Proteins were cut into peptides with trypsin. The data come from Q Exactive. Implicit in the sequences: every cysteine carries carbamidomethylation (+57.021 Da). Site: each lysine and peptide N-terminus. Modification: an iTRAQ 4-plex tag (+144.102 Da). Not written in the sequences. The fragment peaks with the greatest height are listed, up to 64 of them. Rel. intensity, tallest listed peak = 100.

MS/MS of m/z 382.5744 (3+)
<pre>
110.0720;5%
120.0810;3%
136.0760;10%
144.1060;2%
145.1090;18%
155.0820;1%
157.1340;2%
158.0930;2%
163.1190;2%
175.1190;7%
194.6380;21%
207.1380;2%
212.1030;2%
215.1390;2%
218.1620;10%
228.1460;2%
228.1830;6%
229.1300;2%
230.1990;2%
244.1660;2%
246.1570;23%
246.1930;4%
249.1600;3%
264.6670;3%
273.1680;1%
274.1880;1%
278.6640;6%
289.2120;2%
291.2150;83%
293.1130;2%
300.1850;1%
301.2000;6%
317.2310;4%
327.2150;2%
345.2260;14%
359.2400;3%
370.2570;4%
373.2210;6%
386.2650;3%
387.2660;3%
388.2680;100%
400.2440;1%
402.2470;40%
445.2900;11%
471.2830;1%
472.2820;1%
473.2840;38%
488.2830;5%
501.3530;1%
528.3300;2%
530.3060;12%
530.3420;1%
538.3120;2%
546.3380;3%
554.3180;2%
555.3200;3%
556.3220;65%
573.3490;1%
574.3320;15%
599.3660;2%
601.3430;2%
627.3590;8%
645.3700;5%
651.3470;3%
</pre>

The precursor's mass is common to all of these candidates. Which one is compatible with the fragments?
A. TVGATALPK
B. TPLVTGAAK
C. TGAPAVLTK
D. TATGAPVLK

The answer is A, TVGATALPK. Matched ions (b and y): 10 for A, 2 for B, 2 for C and 2 for D.

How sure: firm, 99%
Matched peaks:
m/z 291.2150: y1
m/z 388.2680: y2
m/z 194.6380: y2^2+
m/z 501.3530: y3
m/z 246.1570: b1
m/z 345.2260: b2
m/z 402.2470: b3
m/z 473.2840: b4
m/z 574.3320: b5
m/z 645.3700: b6
m/z 274.1880: y1-NH3
m/z 370.2570: y2-H2O
m/z 327.2150: b2-H2O
m/z 556.3220: b5-H2O
m/z 627.3590: b6-H2O
m/z 218.1620: a1
m/z 317.2310: a2
m/z 445.2900: a4
m/z 546.3380: a5
m/z 145.1090: intact tag